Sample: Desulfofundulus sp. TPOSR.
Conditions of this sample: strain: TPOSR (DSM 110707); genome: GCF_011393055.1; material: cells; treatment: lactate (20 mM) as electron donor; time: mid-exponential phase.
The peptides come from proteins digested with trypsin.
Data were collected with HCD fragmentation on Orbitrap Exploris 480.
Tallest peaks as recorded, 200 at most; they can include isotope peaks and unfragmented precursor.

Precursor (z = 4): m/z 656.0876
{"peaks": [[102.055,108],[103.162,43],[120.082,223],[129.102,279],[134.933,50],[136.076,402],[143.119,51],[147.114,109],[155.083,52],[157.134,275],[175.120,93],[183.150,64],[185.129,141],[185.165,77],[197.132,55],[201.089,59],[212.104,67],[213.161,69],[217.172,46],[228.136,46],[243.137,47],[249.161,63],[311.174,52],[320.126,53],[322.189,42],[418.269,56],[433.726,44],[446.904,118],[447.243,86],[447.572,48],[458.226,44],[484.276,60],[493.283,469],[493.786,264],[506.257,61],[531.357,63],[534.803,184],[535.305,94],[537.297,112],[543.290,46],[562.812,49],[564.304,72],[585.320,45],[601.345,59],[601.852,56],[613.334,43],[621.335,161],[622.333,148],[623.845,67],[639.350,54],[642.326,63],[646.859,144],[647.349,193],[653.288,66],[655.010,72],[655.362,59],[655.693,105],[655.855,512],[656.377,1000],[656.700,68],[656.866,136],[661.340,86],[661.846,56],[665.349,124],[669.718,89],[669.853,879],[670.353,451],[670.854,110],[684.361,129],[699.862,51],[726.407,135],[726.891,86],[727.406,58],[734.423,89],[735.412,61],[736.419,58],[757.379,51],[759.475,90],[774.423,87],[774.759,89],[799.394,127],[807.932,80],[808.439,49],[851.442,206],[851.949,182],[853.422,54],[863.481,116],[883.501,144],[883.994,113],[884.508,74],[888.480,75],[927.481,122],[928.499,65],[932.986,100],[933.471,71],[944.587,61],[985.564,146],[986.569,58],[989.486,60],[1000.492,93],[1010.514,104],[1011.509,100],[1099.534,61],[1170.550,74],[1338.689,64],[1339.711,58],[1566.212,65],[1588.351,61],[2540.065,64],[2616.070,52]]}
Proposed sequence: LGIGFDGPYSYLPNSLKDFPHQR
How sure: 99%
Alternatives: none close
Formula: C122H177N31O34 | Calculated mass: 2620.3074 Da | Intensity explained: 33% | Cleavages seen: 12 of 22 | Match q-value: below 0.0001 | Precursor neutral mass: 2620.321 Da | Residues the ladder does not order: L1-P8, S15-L16, P20-Q22
Matched peaks:
y1+	175.12
y4+	537.30
y5+	684.36
y6+	799.39
y7+	927.48
y9++	564.30
y10++	621.34
y11+	1338.69
y11++	669.85
y11+++	446.90
y13++	807.93
y14++	851.44
y15++	932.99
b8+	757.38
b11+	1170.55
y11-NH3++	661.34
b7-H2O+	642.33
b10-H2O+	989.49
a2+	143.12
int. GIG	228.14
int. GFD	320.13
immonium F	120.08
immonium Y	136.08
y11+++ M+1	447.24
y11-NH3++ M+1	661.85
y11++ M+1	670.35
y11++ M+2	670.85
y13++ M+1	808.44
y14++ M+1	851.95